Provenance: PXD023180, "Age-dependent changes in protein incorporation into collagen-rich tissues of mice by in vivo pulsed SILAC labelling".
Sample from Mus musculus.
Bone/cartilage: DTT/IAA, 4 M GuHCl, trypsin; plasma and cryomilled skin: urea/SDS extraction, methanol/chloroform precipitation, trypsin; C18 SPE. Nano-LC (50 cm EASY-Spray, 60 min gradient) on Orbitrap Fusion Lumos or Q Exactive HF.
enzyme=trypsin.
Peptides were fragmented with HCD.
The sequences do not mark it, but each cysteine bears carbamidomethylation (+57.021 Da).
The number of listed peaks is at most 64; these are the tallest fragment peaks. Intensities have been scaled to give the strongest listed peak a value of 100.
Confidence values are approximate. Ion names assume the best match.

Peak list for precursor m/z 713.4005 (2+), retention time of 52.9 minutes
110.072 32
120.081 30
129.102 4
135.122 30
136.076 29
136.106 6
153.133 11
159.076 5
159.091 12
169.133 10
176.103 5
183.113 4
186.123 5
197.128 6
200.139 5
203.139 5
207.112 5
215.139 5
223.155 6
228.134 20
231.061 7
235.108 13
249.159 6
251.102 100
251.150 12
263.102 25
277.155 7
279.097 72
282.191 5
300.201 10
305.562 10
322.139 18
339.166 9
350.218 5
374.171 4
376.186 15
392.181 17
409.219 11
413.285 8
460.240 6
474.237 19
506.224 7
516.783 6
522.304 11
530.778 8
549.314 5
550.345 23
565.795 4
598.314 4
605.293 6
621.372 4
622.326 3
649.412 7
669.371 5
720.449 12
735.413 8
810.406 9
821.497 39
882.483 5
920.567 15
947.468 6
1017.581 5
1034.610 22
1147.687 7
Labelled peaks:
251.102,a2
279.097,b2
821.497,y7
110.072,imm(H)
120.081,imm(F)
135.122,y1-18
136.076,imm(Y)
550.345,y4
1034.610,y9
228.134,int. LN
392.181,b3
920.567,y8
720.449,y6
251.150,int. HL
153.133,y1
409.219,int. TAVH
300.201,y2
413.285,y3
277.155,int. YL
649.412,y5
1147.687,y10
506.224,b4
249.159,int. YL-28
223.155,int. HL-28
605.293,b5
136.106,y1-17
200.139,int. LN-28
282.191,y2-18
350.218,int. VHL
1017.581,y9-17
374.171,b3-18
Match: DYLNVTAVHLFK(+6.02) (good)
Elemental formula: C61[13C]6H102N16O18 | Calculated mass: 1424.7759 Da | Precursor error: +7.4 ppm | Matched intensity: 68% | Backbone bonds with an ion: 10 of 11 | Protein: Coagulation factor XIII A chain (F13a1, Q8BH61) | Position in protein: 44-55 | Measured neutral mass: 1424.786 Da | Stretches of unproven order: D1-Y2